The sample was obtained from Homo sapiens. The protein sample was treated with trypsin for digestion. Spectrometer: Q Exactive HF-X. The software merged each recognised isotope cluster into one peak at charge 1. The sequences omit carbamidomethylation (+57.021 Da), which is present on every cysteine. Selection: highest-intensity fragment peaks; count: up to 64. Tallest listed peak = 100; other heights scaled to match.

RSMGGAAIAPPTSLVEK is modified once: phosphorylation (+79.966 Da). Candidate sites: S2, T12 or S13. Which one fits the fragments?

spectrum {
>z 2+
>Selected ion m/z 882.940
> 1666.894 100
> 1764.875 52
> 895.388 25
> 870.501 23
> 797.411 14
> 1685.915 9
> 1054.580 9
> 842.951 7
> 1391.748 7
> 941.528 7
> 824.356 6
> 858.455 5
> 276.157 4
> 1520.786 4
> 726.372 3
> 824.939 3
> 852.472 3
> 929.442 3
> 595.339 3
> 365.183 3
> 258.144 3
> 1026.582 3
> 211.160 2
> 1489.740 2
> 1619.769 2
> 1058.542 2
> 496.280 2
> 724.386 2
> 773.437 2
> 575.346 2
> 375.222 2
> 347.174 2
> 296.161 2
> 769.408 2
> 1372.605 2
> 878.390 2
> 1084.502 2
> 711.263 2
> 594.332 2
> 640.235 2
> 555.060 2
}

For y8 at 870.501, b9 at 895.388 and y9 at 941.528, S2 gives a match and placement on T12 gives none. A fit to y8 at 870.501, b9 at 895.388 and y9 at 941.528 is obtained with S2 and not with S13. The modification is on S2: RS(+79.97)MGGAAIAPPTSLVEK.

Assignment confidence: very high, 99%
Peak annotations: [(1764.875, "precursor"), (895.388, "b9"), (870.501, "y8"), (797.411, "b9-H3PO4"), (1391.748, "b15-H3PO4"), (941.528, "y9"), (824.356, "b8"), (276.157, "y2"), (1520.786, "b16-H3PO4"), (726.372, "b8-H3PO4"), (852.472, "y8-H2O"), (258.144, "y2-H2O"), (1489.740, "b15"), (496.280, "int PPTSL"), (773.437, "y7"), (575.346, "y5"), (375.222, "y3"), (296.161, "int PPT"), (711.263, "b7"), (640.235, "b6")]